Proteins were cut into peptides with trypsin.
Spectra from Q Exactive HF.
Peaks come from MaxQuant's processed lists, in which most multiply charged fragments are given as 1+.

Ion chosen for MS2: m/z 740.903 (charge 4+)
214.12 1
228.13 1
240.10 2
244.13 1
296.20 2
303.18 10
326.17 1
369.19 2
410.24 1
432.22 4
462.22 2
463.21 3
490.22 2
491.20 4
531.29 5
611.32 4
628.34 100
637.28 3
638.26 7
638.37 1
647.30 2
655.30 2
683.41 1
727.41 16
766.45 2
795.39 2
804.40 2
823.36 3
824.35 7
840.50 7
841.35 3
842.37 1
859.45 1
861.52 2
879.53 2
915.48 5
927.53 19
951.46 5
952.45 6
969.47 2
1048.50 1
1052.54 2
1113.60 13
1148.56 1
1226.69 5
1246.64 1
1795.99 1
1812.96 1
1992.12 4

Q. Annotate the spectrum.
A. 303.18 = y2+, 432.22 = y3+, 531.29 = y4+, 628.34 = y5+, 727.41 = y6+, 840.50 = y7+, 927.53 = y8+, 1113.60 = y9+, 1226.69 = y10+, 1992.12 = y17+, 655.30 = b5+, 969.47 = b7+, 611.32 = y5-NH3+, 240.10 = b2-NH3+, 490.22 = b4-H2O+, 491.20 = b4-NH3+, 637.28 = b5-H2O+, 638.26 = b5-NH3+, 823.36 = b6-H2O+, 824.35 = b6-NH3+, 951.46 = b7-H2O+, 952.45 = b7-NH3+, 1048.50 = b8-H2O+, 1148.56 = b9-NH3+, 1246.64 = b10-H2O+, 795.39 = b13-NH3++, 859.45 = b14-NH3++, 915.48 = b15-H2O++, 1052.54 = b17-NH3++, 214.12 = int. VN, 228.13 = int. NL, 244.13 = int. DK, 296.20 = int. PVV, 326.17 = int. PVE, 410.24 = int. PVVN

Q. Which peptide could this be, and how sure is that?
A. QQNHFWKPVVNLDKLWSLVPVEQR [0.99]

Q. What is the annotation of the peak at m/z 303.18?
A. m/z 303.18: y2+, the last 2 residues (QR), charge 1+.

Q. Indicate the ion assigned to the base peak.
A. m/z 628.34 is assigned as y5+, that is, the last 5 residues (PVEQR), charge 1+.

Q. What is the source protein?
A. Large ribosomal subunit protein uL15 (BJF96_g8253, A0A2J8FAG5), residues 64 to 87.

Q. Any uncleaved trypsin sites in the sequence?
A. The count is 1, after K14.